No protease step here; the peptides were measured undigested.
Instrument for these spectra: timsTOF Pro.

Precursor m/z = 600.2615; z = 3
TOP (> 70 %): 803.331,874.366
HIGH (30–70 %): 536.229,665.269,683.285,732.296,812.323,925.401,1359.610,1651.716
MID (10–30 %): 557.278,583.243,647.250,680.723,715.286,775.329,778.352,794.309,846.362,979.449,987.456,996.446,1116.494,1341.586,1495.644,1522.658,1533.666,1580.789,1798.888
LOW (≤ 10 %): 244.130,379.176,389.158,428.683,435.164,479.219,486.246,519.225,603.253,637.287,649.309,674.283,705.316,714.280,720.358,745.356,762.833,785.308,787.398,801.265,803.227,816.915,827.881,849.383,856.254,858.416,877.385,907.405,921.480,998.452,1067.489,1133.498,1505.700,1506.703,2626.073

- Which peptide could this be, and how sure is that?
  EAREDMAALEKDYEE, 99%

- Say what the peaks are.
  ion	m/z
y5	683.29
y6	812.32
y7	925.40
y8	996.45
y9	1067.49
b6	732.30
b7	803.33
b8	874.37
b9	987.46
b10	1116.49
b12	1359.61
b13	1522.66
b14	1651.72
y5-H2O	665.27
y6-H2O	794.31
y7-H2O	907.41
b5-H2O	583.24
b6-H2O	714.28
b8-H2O^2	428.68
b12-H2O	1341.59
internal-KD	244.13
internal-EKDY	536.23

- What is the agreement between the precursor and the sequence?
  Calc. m/z 600.2648, error -5.6 ppm.

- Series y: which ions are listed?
  y5, y6, y7, y8 and y9.